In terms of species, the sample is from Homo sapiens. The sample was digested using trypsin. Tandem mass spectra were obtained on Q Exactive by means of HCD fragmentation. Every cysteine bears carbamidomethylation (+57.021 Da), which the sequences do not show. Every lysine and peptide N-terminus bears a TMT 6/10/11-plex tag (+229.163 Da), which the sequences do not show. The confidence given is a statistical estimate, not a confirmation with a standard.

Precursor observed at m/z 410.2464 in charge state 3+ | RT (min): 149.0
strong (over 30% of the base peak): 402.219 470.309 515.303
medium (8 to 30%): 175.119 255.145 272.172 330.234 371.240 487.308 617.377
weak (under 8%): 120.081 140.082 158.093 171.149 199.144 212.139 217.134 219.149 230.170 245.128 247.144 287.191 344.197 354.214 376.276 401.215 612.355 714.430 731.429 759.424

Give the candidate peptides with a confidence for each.
GDLPFVVPR
Estimated confidence: 99%

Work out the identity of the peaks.
b2+ 402.219
b3+ 515.303
y4+ 470.309
y2+ 272.172
y2-NH3+ 255.145
y5+ 617.377
y1+ 175.119
a3+ 487.308
y3+ 371.240
a5+ 731.429
int PF-CO 217.134
b5+ 759.424
b4+ 612.355
cleaved tag 230.170
int FV 247.144
int PF 245.128
int FV-CO 219.149
y1-NH3+ 158.093
y6+ 714.430
int VV-CO 171.149
y3-NH3+ 354.214
b1+ 287.191
Imm-F 120.081
int PFV 344.197
int VV 199.144

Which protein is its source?
Myosin-9 (MYH9, P35579), residues 1924 to 1932.

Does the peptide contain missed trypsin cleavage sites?
It has none.

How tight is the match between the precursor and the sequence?
The mass error is -0.4 ppm, as the calculated m/z is 410.2466.